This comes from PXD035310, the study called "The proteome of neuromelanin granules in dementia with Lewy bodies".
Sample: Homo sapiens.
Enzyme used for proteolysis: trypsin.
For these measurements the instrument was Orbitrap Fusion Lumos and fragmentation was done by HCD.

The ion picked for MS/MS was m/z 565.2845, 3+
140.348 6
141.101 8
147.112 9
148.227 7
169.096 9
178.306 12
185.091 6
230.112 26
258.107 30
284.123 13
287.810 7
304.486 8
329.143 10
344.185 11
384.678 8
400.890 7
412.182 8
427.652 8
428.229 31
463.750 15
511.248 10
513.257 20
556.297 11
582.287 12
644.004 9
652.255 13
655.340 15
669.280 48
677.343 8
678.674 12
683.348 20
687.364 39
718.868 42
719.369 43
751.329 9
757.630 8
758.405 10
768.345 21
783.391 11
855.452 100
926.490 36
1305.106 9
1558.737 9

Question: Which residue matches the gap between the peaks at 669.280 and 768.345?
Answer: The interval measures 99.065 and matches valine (V), residue mass 99.068.

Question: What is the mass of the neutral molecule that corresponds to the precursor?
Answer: M = (m/z − 1.00728) × 3 = 1692.832 Da.

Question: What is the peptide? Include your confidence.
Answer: (+57.02)-AEAGPEGVAPAPEGEKK, 85%

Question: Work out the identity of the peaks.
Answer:
147.112 → y1
687.364 → y6
344.185 → y6²⁺
758.405 → y7
855.452 → y8
428.229 → y8²⁺
926.490 → y9
463.750 → y9²⁺
683.348 → y14²⁺
718.868 → y15²⁺
783.391 → y16²⁺
258.107 → b2
329.143 → b3
669.280 → b7
768.345 → b8
230.112 → a2
141.101 → int(AP-CO)
169.096 → int(AP)
284.123 → int(GPE)
719.369 → y15²⁺ M+1

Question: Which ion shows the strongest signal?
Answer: Identity of m/z 855.452: y8 - the last 8 residues (PAPEGEKK), charge 1+.